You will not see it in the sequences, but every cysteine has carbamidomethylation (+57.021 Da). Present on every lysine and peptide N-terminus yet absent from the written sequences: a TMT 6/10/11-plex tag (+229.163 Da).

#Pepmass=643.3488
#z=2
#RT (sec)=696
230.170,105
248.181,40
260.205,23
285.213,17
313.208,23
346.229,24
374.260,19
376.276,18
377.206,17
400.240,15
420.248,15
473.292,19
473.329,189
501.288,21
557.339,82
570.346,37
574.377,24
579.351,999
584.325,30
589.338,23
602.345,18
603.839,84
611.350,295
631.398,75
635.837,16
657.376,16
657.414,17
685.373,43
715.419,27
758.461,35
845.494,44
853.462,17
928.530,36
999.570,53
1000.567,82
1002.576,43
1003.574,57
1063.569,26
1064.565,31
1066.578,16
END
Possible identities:
1. M[Oxidation]STM[Oxidation]TPK [highly likely]
Calculated mass: 1284.6823 Da | Explained intensity: 31% | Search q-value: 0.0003 | Precursor neutral mass: 1284.683 Da | Residues whose order the peaks leave open: S2-M4
Labelled peaks:
whole tag 230.170
y1 376.276
b1 377.206
b2-CH4SO 400.240
y2 473.329
b3-CH4SO 501.288
y3-NH3 557.339
y3 574.377
precursor-CH4SO²⁺ 611.350
y4-CH4SO 657.414
y5-CH4SO 758.461
y6-CH4SO 845.494

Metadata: The sample was obtained from Rattus norvegicus. Sample conditions: material: whole brain. Proteolysis was carried out with trypsin. MS instrument: Orbitrap Fusion | fragmentation: HCD.